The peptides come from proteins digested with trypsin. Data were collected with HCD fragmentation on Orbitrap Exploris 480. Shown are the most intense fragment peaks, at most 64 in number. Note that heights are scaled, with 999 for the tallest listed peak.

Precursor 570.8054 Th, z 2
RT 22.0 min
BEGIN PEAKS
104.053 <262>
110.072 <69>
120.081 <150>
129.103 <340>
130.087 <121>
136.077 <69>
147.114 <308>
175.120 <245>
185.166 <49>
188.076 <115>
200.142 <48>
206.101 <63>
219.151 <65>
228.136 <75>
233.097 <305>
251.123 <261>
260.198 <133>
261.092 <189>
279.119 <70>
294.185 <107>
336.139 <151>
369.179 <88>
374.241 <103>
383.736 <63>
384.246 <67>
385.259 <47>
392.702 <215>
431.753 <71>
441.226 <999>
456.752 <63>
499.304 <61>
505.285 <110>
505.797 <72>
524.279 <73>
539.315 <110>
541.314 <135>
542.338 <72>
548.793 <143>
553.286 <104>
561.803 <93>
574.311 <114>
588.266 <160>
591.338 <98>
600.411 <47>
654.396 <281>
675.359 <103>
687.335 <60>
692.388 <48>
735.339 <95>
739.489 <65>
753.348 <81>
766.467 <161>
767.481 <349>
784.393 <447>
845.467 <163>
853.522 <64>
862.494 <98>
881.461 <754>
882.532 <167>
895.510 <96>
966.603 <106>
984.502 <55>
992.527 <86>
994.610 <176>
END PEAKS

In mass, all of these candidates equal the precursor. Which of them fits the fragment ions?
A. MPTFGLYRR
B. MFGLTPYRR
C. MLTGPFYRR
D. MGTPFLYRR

B, i.e. MFGLTPYRR.

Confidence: 0.99
Peaks accounted for:
104.053: Imm-M
120.081: Imm-F
136.077: Imm-Y
175.120: y(1)
251.123: a(2)
279.119: b(2)
336.139: b(3)
431.753: y(7)^2
505.285: y(8)^2
561.803: prec-H2O^2
574.311: y(4)-NH3
591.338: y(4)
675.359: y(5)-NH3
692.388: y(5)
845.467: y(7)-NH3
862.494: y(7)